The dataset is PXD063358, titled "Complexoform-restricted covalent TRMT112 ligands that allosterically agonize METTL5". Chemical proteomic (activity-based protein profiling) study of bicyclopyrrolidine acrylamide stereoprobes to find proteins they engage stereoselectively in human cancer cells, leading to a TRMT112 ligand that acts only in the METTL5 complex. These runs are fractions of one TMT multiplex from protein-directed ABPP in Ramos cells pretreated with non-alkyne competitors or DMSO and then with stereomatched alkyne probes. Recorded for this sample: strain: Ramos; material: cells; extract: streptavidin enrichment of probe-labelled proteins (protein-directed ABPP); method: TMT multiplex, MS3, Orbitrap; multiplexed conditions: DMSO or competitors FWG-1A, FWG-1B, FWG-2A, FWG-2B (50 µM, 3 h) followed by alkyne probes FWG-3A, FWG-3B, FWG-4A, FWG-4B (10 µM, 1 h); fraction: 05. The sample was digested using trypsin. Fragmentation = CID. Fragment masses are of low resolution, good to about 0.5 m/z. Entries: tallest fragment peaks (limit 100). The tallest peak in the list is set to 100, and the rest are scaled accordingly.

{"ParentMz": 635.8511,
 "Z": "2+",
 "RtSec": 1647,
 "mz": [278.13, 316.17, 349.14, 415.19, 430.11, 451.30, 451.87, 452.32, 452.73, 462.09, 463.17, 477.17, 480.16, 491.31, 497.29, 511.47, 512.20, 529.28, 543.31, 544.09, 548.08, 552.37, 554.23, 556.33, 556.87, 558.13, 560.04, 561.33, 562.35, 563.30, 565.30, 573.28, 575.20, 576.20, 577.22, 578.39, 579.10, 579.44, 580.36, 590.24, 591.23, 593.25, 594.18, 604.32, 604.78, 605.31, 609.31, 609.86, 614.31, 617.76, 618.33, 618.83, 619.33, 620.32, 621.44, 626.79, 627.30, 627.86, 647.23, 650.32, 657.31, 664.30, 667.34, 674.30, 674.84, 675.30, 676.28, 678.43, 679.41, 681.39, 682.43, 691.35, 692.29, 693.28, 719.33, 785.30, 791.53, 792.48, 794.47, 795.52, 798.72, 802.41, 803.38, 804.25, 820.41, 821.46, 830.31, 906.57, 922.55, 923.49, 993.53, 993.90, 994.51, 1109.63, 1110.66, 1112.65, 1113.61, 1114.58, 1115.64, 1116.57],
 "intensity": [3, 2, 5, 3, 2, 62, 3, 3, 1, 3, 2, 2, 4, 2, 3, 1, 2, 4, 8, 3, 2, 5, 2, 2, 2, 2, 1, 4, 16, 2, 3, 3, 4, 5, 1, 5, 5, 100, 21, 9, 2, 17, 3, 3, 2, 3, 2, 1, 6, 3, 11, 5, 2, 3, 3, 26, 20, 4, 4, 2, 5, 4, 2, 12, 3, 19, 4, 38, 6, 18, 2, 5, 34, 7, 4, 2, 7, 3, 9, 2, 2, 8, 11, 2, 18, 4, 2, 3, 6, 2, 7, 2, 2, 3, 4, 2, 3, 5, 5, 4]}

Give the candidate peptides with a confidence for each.
  YNSDLVQK[+304.2071] (high, 99%)

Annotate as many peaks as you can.
278.13 b2
451.30 y1
462.09 b4-H2O
480.16 b4
561.33 y2-H2O
562.35 y2-NH3
563.30 y2-NH3 iso1
575.20 b5-H2O
576.20 b5-NH3
577.22 b5-NH3 iso1
579.44 y2
580.36 y2 iso1
593.25 b5
594.18 b5 iso1
626.79 prec-H2O^2
664.30 a6
674.30 b6-H2O
675.30 b6-NH3
676.28 b6-NH3 iso1
678.43 y3
679.41 y3 iso1
692.29 b6
693.28 b6 iso1
791.53 y4
792.48 y4 iso1
802.41 b7-H2O
803.38 b7-NH3
804.25 b7-NH3 iso1
820.41 b7
821.46 b7 iso1
906.57 y5
993.53 y6

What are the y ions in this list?
y1, y2, y3, y4, y5 and y6.

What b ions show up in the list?
b2, b4, b5, b6 and b7.